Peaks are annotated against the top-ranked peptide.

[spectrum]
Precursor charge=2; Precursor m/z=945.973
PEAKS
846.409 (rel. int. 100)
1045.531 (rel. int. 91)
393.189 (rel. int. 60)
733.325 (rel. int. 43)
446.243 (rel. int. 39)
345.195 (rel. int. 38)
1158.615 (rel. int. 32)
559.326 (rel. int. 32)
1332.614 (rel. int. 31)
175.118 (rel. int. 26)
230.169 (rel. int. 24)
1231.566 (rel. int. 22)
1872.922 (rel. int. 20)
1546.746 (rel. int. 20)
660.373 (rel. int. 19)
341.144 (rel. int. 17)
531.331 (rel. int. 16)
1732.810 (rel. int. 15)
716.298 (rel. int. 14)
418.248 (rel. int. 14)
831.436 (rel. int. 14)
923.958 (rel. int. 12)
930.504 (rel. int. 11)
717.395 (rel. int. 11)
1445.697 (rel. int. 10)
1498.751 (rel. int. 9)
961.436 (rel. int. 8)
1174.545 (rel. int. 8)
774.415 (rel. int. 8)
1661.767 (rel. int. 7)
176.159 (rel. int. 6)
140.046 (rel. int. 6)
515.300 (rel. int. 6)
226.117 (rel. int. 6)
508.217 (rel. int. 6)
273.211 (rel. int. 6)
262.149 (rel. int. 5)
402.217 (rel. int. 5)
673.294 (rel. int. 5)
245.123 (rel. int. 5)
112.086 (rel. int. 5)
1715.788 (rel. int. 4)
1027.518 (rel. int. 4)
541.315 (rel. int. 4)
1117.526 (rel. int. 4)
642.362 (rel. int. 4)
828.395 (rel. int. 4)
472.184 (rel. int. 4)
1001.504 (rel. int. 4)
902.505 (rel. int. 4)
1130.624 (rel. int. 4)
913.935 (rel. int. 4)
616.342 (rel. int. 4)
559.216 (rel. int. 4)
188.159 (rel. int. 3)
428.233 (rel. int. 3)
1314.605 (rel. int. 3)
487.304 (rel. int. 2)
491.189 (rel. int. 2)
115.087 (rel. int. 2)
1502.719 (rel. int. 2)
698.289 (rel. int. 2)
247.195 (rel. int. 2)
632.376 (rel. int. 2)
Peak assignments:
ion	m/z
y1+ +R	175.12
y2+ +S	262.15
y3+ +M	393.19
y4+ +D	508.22
y6+ +PQ	733.33
y7+ +I	846.41
y8+ +D	961.44
y10+ +GV	1117.53
y11+ +G	1174.55
y12+ +G	1231.57
y13+ +T	1332.61
y14+ +I	1445.70
y15+ +T	1546.75
b1+ +(+229.16)-D	345.20
b2+ +T	446.24
b3+ +I	559.33
b4+ +T	660.37
b5+ +G	717.40
b6+ +G	774.42
b7+ +G	831.44
b8+ +V	930.50
b9+ +D	1045.53
b10+ +I	1158.62
b13+ +PQD	1498.75
y2-NH3+	245.12
y4-NH3+	491.19
y6-NH3+	716.30
y7-H2O+	828.40
y13-H2O+	1314.61
b2-H2O+	428.23
b3-H2O+	541.32
b4-H2O+	642.36
b9-H2O+	1027.52
a2+	418.25
a3+	531.33
a4+	632.38
a8+	902.51
a10+	1130.62
internal-PQ	226.12
internal-PQD	341.14
internal-PQDM	472.18
internal-PQDMS	559.22
imm. R-NH3	112.09
whole tag	230.17
Sequence: (+229.16)-DTITGGGVDIPQDMSR
Estimated confidence: near certain
Other candidates: n/a
Molecular formula: C75[13C]4H132N21[15N]O29S
Theoretical neutral mass: 1889.9356 Da
Backbone bonds with an ion: 14 of 15
Protein: MACPF domain-containing protein (NEMVEDRAFT_v1g196263, A7RF41)
Location: 578-593
Species: Nematostella vectensis
Residues the ladder does not order: P11-Q12

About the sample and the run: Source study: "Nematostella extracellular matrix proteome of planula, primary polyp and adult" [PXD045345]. The sample was obtained from Nematostella vectensis. Sample conditions: material: decellularized mesoglea (extracellular matrix). Enzymatic digestion was performed using trypsin. MS instrument: Q Exactive.